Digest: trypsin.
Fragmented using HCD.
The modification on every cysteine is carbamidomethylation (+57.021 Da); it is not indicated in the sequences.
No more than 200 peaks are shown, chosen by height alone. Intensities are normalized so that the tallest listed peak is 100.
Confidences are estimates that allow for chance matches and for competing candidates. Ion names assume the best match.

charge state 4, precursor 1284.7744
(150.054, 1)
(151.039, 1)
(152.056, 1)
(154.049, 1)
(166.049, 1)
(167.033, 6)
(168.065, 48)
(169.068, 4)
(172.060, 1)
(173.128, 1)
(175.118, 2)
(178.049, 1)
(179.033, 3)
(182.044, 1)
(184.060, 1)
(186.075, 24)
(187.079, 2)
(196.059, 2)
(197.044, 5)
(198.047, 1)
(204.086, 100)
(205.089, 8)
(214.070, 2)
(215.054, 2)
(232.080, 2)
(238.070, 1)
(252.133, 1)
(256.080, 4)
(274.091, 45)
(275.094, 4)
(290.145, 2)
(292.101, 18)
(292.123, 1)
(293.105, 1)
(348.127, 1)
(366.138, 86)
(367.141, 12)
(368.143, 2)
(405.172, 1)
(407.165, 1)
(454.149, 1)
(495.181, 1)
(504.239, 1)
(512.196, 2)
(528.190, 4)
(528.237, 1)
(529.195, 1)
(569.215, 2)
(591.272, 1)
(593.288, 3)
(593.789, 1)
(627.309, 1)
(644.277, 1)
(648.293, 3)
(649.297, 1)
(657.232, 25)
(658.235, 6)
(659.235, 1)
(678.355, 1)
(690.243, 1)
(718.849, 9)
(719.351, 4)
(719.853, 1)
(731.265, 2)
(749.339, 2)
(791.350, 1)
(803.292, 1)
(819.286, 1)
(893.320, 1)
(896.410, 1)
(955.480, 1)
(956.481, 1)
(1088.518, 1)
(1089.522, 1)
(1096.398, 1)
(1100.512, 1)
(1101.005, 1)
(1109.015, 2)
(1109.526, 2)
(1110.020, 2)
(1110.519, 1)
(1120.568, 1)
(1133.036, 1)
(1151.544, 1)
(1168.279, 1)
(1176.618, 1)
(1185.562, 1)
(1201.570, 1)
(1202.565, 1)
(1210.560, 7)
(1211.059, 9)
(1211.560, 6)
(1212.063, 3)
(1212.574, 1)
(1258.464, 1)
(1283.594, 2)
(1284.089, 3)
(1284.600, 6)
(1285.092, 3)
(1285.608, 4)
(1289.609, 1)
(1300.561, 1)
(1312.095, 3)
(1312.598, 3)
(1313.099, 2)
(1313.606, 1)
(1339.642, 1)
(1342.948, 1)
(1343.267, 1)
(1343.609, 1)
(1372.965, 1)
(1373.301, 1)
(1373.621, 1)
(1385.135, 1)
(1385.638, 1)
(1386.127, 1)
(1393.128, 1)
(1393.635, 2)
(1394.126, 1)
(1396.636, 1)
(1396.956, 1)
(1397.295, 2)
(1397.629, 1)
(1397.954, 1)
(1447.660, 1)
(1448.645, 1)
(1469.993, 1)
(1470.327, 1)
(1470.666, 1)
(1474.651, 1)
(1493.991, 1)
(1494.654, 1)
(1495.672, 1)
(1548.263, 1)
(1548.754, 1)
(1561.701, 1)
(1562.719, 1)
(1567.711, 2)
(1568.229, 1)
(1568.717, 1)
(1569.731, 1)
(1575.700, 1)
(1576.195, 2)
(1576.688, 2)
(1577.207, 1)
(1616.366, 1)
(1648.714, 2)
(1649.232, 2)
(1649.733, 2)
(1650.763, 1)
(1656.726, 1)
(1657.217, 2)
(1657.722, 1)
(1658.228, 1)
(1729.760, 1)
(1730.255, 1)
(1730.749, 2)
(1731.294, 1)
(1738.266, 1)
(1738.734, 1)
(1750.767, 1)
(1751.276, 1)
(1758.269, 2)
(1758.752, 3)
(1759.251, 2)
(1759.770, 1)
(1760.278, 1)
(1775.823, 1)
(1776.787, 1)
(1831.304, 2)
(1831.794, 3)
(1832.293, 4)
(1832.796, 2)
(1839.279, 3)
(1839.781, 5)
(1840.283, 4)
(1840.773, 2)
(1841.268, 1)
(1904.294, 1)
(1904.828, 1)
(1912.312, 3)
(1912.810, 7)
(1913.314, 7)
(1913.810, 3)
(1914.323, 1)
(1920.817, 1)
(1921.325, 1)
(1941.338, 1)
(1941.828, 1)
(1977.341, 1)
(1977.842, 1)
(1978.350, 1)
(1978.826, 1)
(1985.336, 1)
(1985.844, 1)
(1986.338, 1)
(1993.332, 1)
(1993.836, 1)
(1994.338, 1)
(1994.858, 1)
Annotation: 168.07 ox HexNAc-2H2O, 169.07 ox HexNAc-2H2O iso1, 175.12 y1, 186.08 ox HexNAc-H2O, 187.08 ox HexNAc-H2O iso1, 204.09 ox HexNAc, 205.09 ox HexNAc iso1, 274.09 ox NeuAc-H2O, 275.09 ox NeuAc-H2O iso1, 290.15 y2, 292.10 ox NeuAc, 293.11 ox NeuAc iso1, 366.14 ox HexHexNAc, 367.14 ox HexHexNAc iso1, 368.14 ox HexHexNAc iso2, 405.17 y3, 512.20 ox HexHexNAcFuc, 528.19 ox Hex2HexNAc, 529.20 ox Hex2HexNAc iso1, 648.29 y6, 649.30 y6 iso1, 657.23 ox HexHexNAcNeuAc, 658.24 ox HexHexNAcNeuAc iso1, 659.24 ox HexHexNAcNeuAc iso2, 749.34 y7, 1109.02 Y0²⁺, 1109.53 Y0²⁺ iso1, 1110.02 Y0²⁺ iso2, 1110.52 Y0²⁺ iso3, 1210.56 Y1²⁺, 1211.06 Y1²⁺ iso1, 1211.56 Y1²⁺ iso2, 1212.06 Y1²⁺ iso3, 1312.10 Y2²⁺, 1312.60 Y2²⁺ iso1, 1313.10 Y2²⁺ iso2, 1313.61 Y2²⁺ iso3
ID: SLGSGGSVSQLFSN[+2919.0419]FTGSVDDR
Probability: 90%
PTMs: an N-glycan of composition HexNAc6Hex6Fuc1NeuAc2 on N14 | Explained intensity: 66% | Bonds covered: 5 of 21 | Measured neutral mass: 5135.068 Da | Order taken from the database: S1-F15, G17-V19